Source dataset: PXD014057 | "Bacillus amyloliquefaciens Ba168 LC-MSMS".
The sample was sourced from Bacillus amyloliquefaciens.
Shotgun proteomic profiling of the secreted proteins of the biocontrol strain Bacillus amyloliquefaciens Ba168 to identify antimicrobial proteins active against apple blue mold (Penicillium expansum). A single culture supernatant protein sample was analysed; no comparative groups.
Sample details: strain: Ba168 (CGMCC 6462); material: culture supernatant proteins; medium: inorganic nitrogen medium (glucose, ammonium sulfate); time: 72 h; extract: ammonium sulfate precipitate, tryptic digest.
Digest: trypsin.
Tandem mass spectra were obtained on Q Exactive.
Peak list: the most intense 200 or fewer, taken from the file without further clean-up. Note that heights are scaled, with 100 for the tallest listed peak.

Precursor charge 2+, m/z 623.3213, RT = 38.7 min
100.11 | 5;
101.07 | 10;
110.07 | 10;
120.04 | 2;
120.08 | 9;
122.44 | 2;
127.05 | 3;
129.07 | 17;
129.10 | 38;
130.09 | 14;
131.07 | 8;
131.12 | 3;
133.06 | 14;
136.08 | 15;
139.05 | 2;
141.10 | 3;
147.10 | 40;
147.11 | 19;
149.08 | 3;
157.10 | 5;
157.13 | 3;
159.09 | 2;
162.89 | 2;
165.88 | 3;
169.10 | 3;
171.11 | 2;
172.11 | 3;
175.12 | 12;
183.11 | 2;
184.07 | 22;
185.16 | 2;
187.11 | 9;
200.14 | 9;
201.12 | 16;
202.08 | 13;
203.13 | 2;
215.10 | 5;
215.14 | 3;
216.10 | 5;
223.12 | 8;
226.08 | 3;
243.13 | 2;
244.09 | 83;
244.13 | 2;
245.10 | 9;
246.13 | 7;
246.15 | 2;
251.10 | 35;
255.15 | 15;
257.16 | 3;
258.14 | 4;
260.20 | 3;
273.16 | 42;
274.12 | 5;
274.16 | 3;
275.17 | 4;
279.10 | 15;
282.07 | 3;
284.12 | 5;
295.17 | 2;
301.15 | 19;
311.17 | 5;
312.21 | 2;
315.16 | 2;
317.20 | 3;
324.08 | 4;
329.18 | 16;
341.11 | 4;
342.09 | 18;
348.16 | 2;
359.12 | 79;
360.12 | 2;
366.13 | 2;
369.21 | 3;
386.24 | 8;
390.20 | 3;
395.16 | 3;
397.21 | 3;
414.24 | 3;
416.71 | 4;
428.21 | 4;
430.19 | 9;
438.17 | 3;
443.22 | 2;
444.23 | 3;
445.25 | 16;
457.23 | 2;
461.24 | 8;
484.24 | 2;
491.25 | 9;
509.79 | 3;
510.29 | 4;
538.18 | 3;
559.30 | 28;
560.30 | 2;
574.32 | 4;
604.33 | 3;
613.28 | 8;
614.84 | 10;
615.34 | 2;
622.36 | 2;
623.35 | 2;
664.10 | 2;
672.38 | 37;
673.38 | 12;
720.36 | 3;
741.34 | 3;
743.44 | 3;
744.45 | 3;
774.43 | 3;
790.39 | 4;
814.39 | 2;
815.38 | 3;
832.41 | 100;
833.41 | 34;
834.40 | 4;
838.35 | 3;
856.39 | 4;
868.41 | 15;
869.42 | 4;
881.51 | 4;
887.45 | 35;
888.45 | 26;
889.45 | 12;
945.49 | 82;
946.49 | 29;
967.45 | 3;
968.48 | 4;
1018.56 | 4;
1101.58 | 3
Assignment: GSGVIC[+57.0215]LNGAAAR [0.99]
PTMs: carbamidomethylation on C6
Share of listed intensity explained: 36%
Cleavages seen: 10 of 12
Protein: Aspartate 1-decarboxylase (panD, A0A9Q3LD18)
Taxon: Bacillus amyloliquefaciens
Labelled peaks:
* 127.05 = b2-H2O
* 175.12 = y1
* 184.07 = b3-H2O
* 202.08 = b3
* 244.13 = internal SGV
* 246.15 = y2
* 273.16 = a4
* 274.16 = a4 M+1
* 301.15 = b4
* 317.20 = y3
* 386.24 = a5
* 414.24 = b5
* 416.71 = y8 2+
* 445.25 = y5
* 559.30 = y6
* 560.30 = y6 M+1
* 672.38 = y7
* 673.38 = y7 M+1
* 815.38 = y8-NH3
* 832.41 = y8
* 833.41 = y8 M+1
* 945.49 = y9
* 946.49 = y9 M+1
* 1101.58 = y11
Probable co-eluting peptide: GADIPADITDQK, 2+, precursor 622.31. Ions: b2 129.07, y1 147.11, b3 244.09, y2 275.17, y3 390.20, y4 491.25, y5 604.33, y8 887.45